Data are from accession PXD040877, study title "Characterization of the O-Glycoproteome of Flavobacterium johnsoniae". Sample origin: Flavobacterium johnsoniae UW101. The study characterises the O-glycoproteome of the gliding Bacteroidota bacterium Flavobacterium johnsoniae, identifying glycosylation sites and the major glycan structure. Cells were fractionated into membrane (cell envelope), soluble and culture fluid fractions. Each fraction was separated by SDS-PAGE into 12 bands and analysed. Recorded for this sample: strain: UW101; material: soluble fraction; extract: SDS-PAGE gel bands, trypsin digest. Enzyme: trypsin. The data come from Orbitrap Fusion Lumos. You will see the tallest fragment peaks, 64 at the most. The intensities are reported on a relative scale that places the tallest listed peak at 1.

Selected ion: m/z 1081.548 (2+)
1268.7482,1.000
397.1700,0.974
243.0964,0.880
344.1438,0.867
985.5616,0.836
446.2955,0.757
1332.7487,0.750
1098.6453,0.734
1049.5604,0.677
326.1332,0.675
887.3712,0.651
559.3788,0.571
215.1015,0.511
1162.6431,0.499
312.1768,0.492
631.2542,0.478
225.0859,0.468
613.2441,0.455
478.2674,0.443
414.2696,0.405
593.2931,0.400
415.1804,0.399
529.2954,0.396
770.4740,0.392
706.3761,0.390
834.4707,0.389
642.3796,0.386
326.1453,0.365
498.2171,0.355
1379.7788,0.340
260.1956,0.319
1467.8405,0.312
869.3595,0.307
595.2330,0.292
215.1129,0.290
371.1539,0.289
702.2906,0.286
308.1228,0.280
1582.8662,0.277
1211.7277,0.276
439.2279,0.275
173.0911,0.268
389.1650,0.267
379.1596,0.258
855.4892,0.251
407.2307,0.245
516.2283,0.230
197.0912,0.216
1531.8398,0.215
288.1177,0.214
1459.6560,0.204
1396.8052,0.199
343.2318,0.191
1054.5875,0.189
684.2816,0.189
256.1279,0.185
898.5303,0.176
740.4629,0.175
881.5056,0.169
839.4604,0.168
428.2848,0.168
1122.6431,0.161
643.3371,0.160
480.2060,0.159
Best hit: [Acetyl]-AETATDAQGLLSQKLDAM[Oxidation]LK
Confidence: 0.90
Mods: acetylation on the N-terminus and oxidation on M18 | Chemical formula: C91H156N24O34S | Cleavages seen: 16 of 19 | Protein match: GldL (gldL, A5FIS9) | Protein positions: 86-105 | Organism: Flavobacterium johnsoniae | Order not shown by the fragments: A1-E2, S12-Q13, L19-K20
Peaks accounted for:
1268.7482,1.000 y12-CH4SO
397.1700,0.974 b4-H2O
243.0964,0.880 b2
344.1438,0.867 b3
985.5616,0.836 y9-CH4SO
446.2955,0.757 ?
1332.7487,0.750 y12
1098.6453,0.734 y10-CH4SO
1049.5604,0.677 y9
326.1332,0.675 b3-H2O
887.3712,0.651 b9
559.3788,0.571 ?
215.1015,0.511 a2
1162.6431,0.499 y10
312.1768,0.492 ?
631.2542,0.478 b6
225.0859,0.468 b2-H2O
613.2441,0.455 b6-H2O
478.2674,0.443 y4
414.2696,0.405 y4-CH4SO
593.2931,0.400 y5
415.1804,0.399 b4
529.2954,0.396 y5-CH4SO
770.4740,0.392 y7-CH4SO
706.3761,0.390 y6
834.4707,0.389 y7
642.3796,0.386 y6-CH4SO
326.1453,0.365 ?
498.2171,0.355 b5-H2O
1379.7788,0.340 ?
260.1956,0.319 y2
1467.8405,0.312 y14-CH4SO
869.3595,0.307 b9-H2O
595.2330,0.292 ?
215.1129,0.290 ?
371.1539,0.289 ?
702.2906,0.286 b7
308.1228,0.280 ?
1582.8662,0.277 y15-CH4SO
1211.7277,0.276 y11-CH4SO
439.2279,0.275 ?
173.0911,0.268 int. TA
389.1650,0.267 int. TATD
379.1596,0.258 ?
855.4892,0.251 ?
407.2307,0.245 y3
516.2283,0.230 b5
197.0912,0.216 ?
1531.8398,0.215 y14
288.1177,0.214 int. ATD
1459.6560,0.204 ?
1396.8052,0.199 y13-CH4SO
343.2318,0.191 y3-CH4SO
1054.5875,0.189 ?
684.2816,0.189 b7-H2O
256.1279,0.185 ?
898.5303,0.176 y8-CH4SO
740.4629,0.175 ?
881.5056,0.169 ?
839.4604,0.168 ?
428.2848,0.168 ?
1122.6431,0.161 ?
643.3371,0.160 ?
480.2060,0.159 ?